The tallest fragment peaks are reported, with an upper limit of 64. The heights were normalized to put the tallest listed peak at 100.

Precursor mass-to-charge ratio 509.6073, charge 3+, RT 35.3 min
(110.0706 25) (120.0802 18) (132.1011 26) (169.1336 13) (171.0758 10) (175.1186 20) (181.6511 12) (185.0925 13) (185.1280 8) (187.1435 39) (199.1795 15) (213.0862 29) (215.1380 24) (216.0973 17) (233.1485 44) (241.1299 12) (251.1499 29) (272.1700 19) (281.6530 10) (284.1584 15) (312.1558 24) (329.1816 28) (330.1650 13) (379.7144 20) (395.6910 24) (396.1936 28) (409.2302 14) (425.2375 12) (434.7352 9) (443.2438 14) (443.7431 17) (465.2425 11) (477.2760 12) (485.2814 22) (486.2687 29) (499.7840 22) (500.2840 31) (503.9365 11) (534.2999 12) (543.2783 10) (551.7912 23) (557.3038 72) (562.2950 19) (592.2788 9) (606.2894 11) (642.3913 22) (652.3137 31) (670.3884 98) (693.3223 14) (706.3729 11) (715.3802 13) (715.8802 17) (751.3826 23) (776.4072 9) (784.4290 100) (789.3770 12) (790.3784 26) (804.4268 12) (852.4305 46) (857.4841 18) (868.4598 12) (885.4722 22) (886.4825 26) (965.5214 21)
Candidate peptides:
#1 PDVLHLTVNEHPR [firm]
PTMs: none; Monoisotopic mass: 1525.8001 Da; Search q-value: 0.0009; Order taken from the database: N9-E10
Explained peaks: y7 at 852.4305 | y5 at 652.3137 | b2 at 213.0862 | b9-H2O^2+ at 486.2687 | imm. H at 110.0706 | b3 at 312.1558 | y9^2+ at 551.7912 | y6 at 751.3826 | y8 at 965.5214 | b7-H2O^2+ at 379.7144 | y1 at 175.1186 | b5 at 562.2950 | y2 at 272.1700 | b8-H2O at 857.4841 | y12^2+ isotope at 715.8802 | a3 at 284.1584 | y3 at 409.2302 | a2 at 185.0925 | y12^2+ at 715.3802 | b4 at 425.2375 | a5 at 534.2999 | precursor-NH3^3+ at 503.9365 | int. DVLH at 465.2425 | y12-H2O^2+ at 706.3729 | b5^2+ at 281.6530 | y9-NH3^2+ at 543.2783

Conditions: Taxon: Arabidopsis thaliana. The sample: material: seedlings; time: 1 week old; genotype: wild type; treatment: GFP-Trap pull-down; extract: GFP-Trap immunoprecipitate, on-bead digest. Digestion enzyme: trypsin. For these measurements the instrument was Orbitrap Eclipse and fragmentation was done by HCD.